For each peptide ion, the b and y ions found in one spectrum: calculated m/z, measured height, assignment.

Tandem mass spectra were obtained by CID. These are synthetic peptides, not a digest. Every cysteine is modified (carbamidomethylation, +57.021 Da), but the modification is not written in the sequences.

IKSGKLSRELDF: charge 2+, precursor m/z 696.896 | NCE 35
242.186[40] (b2); 281.113[20] (y2); 329.218[20] (b3); 500.301[60] (b9^2+); 514.335[70] (b5); 523.240[10] (y4); 532.790[20] (y9^2+); 556.843[190] (b10^2+);
576.306[200] (y10^2+); 614.356[1000] (b11^2+); 627.419[40] (b6); 640.354[160] (y11^2+); 679.341[140] (y5); 714.451[30] (b7); 766.373[130] (y6); 870.552[30] (b8);
879.457[160] (y7); 999.595[20] (b9); 1007.552[30] (y8); 1064.573[90] (y9); 1112.679[20] (b10); 1151.605[300] (y10)

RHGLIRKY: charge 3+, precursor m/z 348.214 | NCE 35
147.587[229] (b2^2+); 176.098[57] (b3^2+); 182.081[171] (y1); 232.640[114] (b4^2+); 289.182[29] (b5^2+); 290.184[86] (y4^2+); 294.167[1000] (b2); 310.176[86] (y2);
351.189[86] (b3); 367.233[143] (b6^2+); 375.237[343] (y6^2+); 431.280[857] (b7^2+); 443.767[86] (y7^2+); 464.273[428] (b4); 466.277[143] (y3); 579.361[343] (y4);
692.445[29] (y5); 749.467[29] (y6)

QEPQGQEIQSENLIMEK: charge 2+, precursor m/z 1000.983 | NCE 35
407.196[60] (y3); 520.280[30] (y4); 540.241[30] (b5); 633.364[20] (y5); 668.300[10] (b6); 747.407[40] (y6); 797.342[10] (b7); 872.433[1000] (y15^2+);
876.450[30] (y7); 910.427[30] (b8); 936.954[40] (y16^2+); 963.482[100] (y8); 1038.485[20] (b9); 1091.540[110] (y9); 1204.624[70] (y10); 1333.667[80] (y11);
1461.725[10] (y12); 1481.687[10] (b13); 1518.747[40] (y13); 1594.771[20] (b14); 1743.858[10] (y15)

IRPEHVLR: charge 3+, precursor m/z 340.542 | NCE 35
175.119[104] (y1); 194.139[26] (y3^2+); 262.669[273] (y4^2+); 270.192[91] (b2); 288.203[662] (y2); 317.177[844] (b5^2+); 367.245[182] (b3); 375.716[182] (y6^2+);
387.271[1000] (y3); 453.767[195] (y7^2+); 496.288[247] (b4); 524.330[52] (y4); 633.347[169] (b5)

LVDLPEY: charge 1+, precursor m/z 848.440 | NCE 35
328.187[70] (b3); 408.177[1000] (y3); 441.271[80] (b4); 521.261[60] (y4); 538.324[50] (b5); 636.288[30] (y5); 667.366[170] (b6)

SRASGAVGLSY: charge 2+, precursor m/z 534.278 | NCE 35
182.081[170] (y1); 244.140[10] (b2); 269.113[670] (y2); 382.197[30] (y3); 400.225[140] (b9^2+); 402.210[20] (b4); 439.219[180] (y4); 443.741[560] (b10^2+);
459.231[20] (b5); 609.324[10] (y6); 629.337[370] (b7); 666.346[10] (y7); 686.358[80] (b8); 799.442[1000] (b9); 824.415[30] (y9); 886.474[270] (b10)

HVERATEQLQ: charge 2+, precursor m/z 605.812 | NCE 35
237.135[110] (b2); 260.160[40] (y2); 366.177[20] (b3); 388.219[20] (y3); 412.206[20] (b7^2+); 476.236[480] (b8^2+); 517.262[50] (y4); 522.278[50] (b4);
532.778[1000] (b9^2+); 537.283[10] (y9^2+); 593.315[90] (b5); 694.363[90] (b6); 823.406[110] (b7); 845.448[50] (y7); 951.464[140] (b8); 974.490[240] (y8);
1064.548[240] (b9); 1073.559[90] (y9)

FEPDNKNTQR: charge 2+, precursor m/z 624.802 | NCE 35
277.118[30] (b2); 380.707[60] (y6^2+); 404.225[10] (y3); 486.746[1000] (y8^2+); 518.268[40] (y4); 603.241[40] (b5); 760.406[50] (y6); 972.486[120] (y8)

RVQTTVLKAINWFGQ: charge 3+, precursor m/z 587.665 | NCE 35
204.098[80] (y2); 351.166[100] (y3); 463.793[20] (b8^2+); 499.311[60] (b9^2+); 537.246[160] (y4); 538.798[90] (y9^2+); 555.853[650] (b10^2+); 612.875[170] (b11^2+);
651.289[260] (y5); 685.399[50] (b6); 705.914[200] (b12^2+); 764.373[20] (y6); 779.449[1000] (b13^2+); 798.483[100] (b7); 807.959[550] (b14^2+); 835.410[30] (y7)

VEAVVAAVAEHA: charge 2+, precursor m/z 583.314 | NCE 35
227.114[20] (y2); 229.118[60] (b2); 299.153[20] (y6^2+); 300.155[70] (b3); 356.156[50] (y3); 384.206[10] (y8^2+); 399.224[90] (b4); 427.194[120] (y4);
469.259[70] (y10^2+); 498.292[110] (b5); 526.262[130] (y5); 533.780[70] (y11^2+); 538.790[1000] (b11^2+); 569.329[180] (b6); 597.299[90] (y6); 640.366[160] (b7);
668.336[140] (y7); 739.435[90] (b8); 767.405[130] (y8); 810.472[60] (b9); 866.473[60] (y9); 937.510[80] (y10); 939.515[30] (b10)

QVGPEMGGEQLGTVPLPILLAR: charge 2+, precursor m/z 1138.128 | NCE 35
359.240[10] (y3); 472.324[60] (y4); 642.292[20] (b6); 682.461[250] (y6); 756.334[20] (b8); 795.545[20] (y7); 883.006[20] (y17^2+); 885.377[30] (b9);
892.598[1000] (y8); 991.666[210] (y9); 996.053[240] (y19^2+); 1013.436[20] (b10); 1024.564[310] (y20^2+); 1074.098[30] (y21^2+); 1092.714[120] (y10); 1126.520[30] (b11);
1149.735[330] (y11); 1183.541[20] (b12); 1262.819[130] (y12); 1284.589[30] (b13); 1383.657[120] (b14); 1390.878[90] (y13); 1519.921[30] (y14); 1576.942[60] (y15);
1593.794[30] (b16); 1633.964[110] (y16); 1765.004[30] (y17)